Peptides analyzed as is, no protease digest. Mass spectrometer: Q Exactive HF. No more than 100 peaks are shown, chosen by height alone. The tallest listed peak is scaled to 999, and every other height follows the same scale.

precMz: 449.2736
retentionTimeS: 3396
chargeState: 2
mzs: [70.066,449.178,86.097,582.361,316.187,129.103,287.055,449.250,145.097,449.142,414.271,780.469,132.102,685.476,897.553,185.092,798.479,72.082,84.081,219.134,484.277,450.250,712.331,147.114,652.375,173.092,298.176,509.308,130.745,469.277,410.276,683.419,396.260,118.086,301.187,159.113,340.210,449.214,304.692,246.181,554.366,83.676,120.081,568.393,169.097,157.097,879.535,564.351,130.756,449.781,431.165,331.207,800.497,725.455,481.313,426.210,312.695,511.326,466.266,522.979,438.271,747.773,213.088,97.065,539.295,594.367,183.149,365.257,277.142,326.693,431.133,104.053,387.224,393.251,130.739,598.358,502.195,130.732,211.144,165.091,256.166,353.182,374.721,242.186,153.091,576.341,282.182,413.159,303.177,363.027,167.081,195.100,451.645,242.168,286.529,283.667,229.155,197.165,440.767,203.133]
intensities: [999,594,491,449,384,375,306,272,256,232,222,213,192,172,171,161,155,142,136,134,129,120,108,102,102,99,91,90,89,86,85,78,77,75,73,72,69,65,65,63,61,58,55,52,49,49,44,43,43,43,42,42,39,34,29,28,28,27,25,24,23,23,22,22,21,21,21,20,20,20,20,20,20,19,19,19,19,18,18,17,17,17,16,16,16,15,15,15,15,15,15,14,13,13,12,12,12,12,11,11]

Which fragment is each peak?
70.07: imm. P, 84.08: imm. K-NH3, 86.10: imm. L/I, 132.10: y1, 145.10: a2, 157.10: PS-CO internal, 167.08: PS-H2O internal, 169.10: PA internal, 173.09: b2, 183.15: LP-CO internal, 185.09: PS internal, 211.14: LP internal, 219.13: y2, 242.19: KL internal, 256.17: b5++, 282.18: LPA internal, 298.18: y3-H2O, 301.19: b3, 316.19: y3, 331.21: b7-H2O++, 340.21: b7++, 353.18: PAPS internal, 374.72: b8-H2O++, 387.22: y4, 396.26: b4-H2O, 410.28: AKLP internal, 414.27: b4, 466.27: y5-H2O, 484.28: y5, 511.33: b5, 554.37: a6, 564.35: b6-H2O, 582.36: b6, 725.46: y7

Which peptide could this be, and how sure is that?
* TAKLPAPSI - 0.99